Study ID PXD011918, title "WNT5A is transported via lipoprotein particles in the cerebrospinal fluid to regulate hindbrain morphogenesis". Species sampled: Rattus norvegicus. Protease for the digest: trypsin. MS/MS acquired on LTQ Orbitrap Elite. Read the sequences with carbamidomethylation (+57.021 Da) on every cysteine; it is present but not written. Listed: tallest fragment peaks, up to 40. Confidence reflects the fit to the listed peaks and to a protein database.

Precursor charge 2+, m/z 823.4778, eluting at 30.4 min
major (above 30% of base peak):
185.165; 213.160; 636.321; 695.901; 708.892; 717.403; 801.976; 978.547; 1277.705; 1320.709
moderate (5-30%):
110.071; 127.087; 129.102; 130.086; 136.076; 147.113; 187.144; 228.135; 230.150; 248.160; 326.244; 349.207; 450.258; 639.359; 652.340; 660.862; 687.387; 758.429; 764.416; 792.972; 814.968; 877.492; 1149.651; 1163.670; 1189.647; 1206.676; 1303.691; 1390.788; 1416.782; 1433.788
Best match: LVINGK(carb)TLKGETTTK - 90%
Modified residues: carbamylation on K6
Elemental formula: C71H128N20O24
Calculated mass: 1644.9410 Da
Precursor error: +0.0 ppm
Matched intensity: 74%
Cleavages seen: 12 of 14
Organism: Streptococcus sp.
Residues whose order the peaks leave open: L1-V2, G10-E11
Matched peaks:
mz,ion
147.11,y1
248.16,y2
349.21,y3
450.26,y4
636.32,y6
764.42,y7
877.49,y8
978.55,y9
1149.65,y10
1206.68,y11
1320.71,y12
660.86,y12(2+)
1433.79,y13
717.40,y13(2+)
213.16,b2
326.24,b3
129.10,y1-H2O
130.09,y1-NH3
230.15,y2-H2O
1189.65,y11-NH3
1303.69,y12-NH3
652.34,y12-NH3(2+)
1416.78,y13-NH3
708.89,y13-NH3(2+)
758.43,y14-NH3(2+)
185.17,a2
814.97,precursor-NH3(2+)
228.14,internal-IN